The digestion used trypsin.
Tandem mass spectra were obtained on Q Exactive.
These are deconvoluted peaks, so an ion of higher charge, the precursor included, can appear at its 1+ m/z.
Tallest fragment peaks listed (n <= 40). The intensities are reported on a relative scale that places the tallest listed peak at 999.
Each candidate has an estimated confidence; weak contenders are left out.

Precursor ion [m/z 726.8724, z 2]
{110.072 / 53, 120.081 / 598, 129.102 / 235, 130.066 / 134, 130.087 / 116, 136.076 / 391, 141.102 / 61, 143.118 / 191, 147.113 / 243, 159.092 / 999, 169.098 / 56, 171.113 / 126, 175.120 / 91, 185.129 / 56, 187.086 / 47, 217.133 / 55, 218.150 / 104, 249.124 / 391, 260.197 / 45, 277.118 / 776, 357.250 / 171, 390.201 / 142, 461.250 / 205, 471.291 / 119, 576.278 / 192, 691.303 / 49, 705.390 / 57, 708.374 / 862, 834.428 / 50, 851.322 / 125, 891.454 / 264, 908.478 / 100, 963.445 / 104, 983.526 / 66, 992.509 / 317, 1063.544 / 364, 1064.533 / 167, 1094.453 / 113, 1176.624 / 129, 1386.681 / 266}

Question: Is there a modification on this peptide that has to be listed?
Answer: No reportable modification.

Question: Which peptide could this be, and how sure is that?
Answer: FEIATGESFNPIK - 99%

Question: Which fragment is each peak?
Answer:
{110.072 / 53 ?, 120.081 / 598 imm F, 129.102 / 235 y1-H2O, 130.066 / 134 ?, 130.087 / 116 y1-NH3, 136.076 / 391 ?, 141.102 / 61 ?, 143.118 / 191 ?, 147.113 / 243 y1, 159.092 / 999 ?, 169.098 / 56 ?, 171.113 / 126 ?, 175.120 / 91 ?, 185.129 / 56 IA internal, 187.086 / 47 ?, 217.133 / 55 ?, 218.150 / 104 ?, 249.124 / 391 a2, 260.197 / 45 y2, 277.118 / 776 b2, 357.250 / 171 y3, 390.201 / 142 b3, 461.250 / 205 ?, 471.291 / 119 y4, 576.278 / 192 ?, 691.303 / 49 ?, 705.390 / 57 y6, 708.374 / 862 ?, 834.428 / 50 y7, 851.322 / 125 ?, 891.454 / 264 y8, 908.478 / 100 ?, 963.445 / 104 ?, 983.526 / 66 ?, 992.509 / 317 y9, 1063.544 / 364 y10, 1064.533 / 167 ?, 1094.453 / 113 ?, 1176.624 / 129 y11, 1386.681 / 266 ?}

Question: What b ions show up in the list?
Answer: b2 and b3.

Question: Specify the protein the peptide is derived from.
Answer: inorganic diphosphatase (Tb11.02.4910, Q384W5), residues 238 to 250 (other genes whose proteins hold it: 1).

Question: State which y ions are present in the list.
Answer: y1, y2, y3, y4, y6, y7, y8, y9, y10 and y11.